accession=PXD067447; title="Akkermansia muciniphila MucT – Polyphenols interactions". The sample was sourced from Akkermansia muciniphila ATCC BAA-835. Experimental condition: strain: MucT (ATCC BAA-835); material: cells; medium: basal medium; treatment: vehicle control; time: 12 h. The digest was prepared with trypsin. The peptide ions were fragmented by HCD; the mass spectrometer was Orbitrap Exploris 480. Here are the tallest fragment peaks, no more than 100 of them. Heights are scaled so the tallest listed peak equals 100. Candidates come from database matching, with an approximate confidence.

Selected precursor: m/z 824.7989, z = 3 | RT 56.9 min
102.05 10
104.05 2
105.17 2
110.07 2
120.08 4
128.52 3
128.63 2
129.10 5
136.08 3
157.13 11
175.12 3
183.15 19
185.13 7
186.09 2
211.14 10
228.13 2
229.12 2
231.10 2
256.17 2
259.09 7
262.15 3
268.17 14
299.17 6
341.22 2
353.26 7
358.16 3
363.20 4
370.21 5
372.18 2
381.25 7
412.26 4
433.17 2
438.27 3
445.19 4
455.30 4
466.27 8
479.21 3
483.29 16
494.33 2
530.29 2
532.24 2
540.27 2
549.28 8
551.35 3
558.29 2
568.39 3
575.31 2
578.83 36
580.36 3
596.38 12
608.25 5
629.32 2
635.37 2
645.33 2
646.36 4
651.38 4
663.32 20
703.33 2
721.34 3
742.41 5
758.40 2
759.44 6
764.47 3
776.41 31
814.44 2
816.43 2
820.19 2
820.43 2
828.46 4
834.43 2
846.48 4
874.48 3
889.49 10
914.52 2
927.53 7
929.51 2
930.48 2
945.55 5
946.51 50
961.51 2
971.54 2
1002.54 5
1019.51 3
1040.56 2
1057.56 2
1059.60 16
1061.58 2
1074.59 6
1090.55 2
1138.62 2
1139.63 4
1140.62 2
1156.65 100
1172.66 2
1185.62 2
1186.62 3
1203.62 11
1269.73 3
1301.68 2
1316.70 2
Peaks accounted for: 175.12 [y1], 262.15 [y2], 363.20 [y3], 549.28 [y4], 663.32 [y5], 776.41 [y6], 889.49 [y7], 946.51 [y8], 1059.60 [y9], 1156.65 [y10], 578.83 [y10(2+)], 1269.73 [y11], 635.37 [y11(2+)], 185.13 [b2], 256.17 [b3], 370.21 [b4], 483.29 [b5], 596.38 [b6], 759.44 [b7], 846.48 [b8], 945.55 [b9], 1074.59 [b10], 1203.62 [b11], 1316.70 [b12], 758.40 [y6-H2O], 1139.63 [y10-NH3], 930.48 [y16-NH3(2+)], 466.27 [b5-NH3], 742.41 [b7-NH3], 828.46 [b8-H2O], 927.53 [b9-H2O], 1057.56 [b10-NH3], 1185.62 [b11-H2O], 157.13 [a2], 455.30 [a5], 568.39 [a6], 183.15 [internal-IP-CO], 186.09 [internal-AN], 211.14 [internal-IP], 228.13 [internal-NL], 229.12 [internal-VE], 231.10 [internal-EE-CO], 259.09 [internal-EE], 268.17 [internal-PLG], 299.17 [internal-IAN], 341.22 [internal-NLI], 358.16 [internal-VEE], 381.25 [internal-IPLG], 412.26 [internal-IANL], 479.21 [internal-YSVE], 494.33 [internal-PLGII], 102.05 [imm. E], 136.08 [imm. Y], 1186.62 [b11-H2O M+1]
Call: AIANLIYSVEEIPLGIINWTSR, probability 0.90
Modifications: none | Chemical formula: C114H182N28O33 | Calculated mass: 2471.3424 Da | Error: +13.1 ppm | Cleavages seen: 20 of 21 | Measured neutral mass: 2471.375 Da | Residues the ladder does not order: A1-I2